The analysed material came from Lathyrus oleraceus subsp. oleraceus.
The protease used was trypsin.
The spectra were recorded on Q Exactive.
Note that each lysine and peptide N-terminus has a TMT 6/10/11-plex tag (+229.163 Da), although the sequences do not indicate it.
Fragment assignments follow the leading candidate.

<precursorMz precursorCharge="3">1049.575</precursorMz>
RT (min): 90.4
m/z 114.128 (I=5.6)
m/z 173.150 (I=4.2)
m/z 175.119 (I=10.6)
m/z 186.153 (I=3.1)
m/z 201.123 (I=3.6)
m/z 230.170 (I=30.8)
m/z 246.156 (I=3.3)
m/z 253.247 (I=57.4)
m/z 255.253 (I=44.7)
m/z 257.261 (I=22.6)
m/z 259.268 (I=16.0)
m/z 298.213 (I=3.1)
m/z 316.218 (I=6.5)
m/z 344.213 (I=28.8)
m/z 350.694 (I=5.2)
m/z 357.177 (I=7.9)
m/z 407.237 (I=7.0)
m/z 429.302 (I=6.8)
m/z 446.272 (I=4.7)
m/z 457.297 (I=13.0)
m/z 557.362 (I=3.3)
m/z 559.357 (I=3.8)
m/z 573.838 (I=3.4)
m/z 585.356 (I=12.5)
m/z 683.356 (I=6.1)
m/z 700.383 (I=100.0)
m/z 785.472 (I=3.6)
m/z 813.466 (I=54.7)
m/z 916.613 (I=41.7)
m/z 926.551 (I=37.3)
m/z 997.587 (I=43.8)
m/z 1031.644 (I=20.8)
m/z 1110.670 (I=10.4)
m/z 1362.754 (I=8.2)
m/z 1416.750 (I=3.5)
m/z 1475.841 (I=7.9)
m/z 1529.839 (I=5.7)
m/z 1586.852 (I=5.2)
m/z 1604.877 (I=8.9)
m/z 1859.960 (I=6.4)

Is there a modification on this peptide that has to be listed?
Yes, modified as follows: oxidation on M11.

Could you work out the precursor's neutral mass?
Multiplying (m/z − 1.00728) by 3 gives a neutral mass of 3145.703 Da.

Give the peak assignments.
{"b4": 700.383, "b5": 813.466, "b7": 997.587, "y6": 916.613, "b6": 926.551, "intact tag": 230.170, "b1": 344.213, "y7": 1031.644, "b2": 457.297, "b3": 585.356, "y1": 175.119, "b8": 1110.670, "y12": 1604.877, "y10": 1362.754, "internal LQD": 357.177, "a2": 429.302, "a1": 316.218, "y15-64": 1859.960, "b4-17": 683.356, "y12-18": 1586.852, "y4": 446.272, "y5": 559.357, "internal LS": 201.123, "a5": 785.472, "y8(2+)": 573.838, "a3": 557.362, "y2": 246.156, "internal IIA": 298.213}

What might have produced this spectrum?
NLQDIIAILGM[Oxidation]DELSEDDKLTVAR
Certainty: very strong

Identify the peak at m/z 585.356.
m/z 585.356: b3, the first 3 residues (NLQ), charge 1+.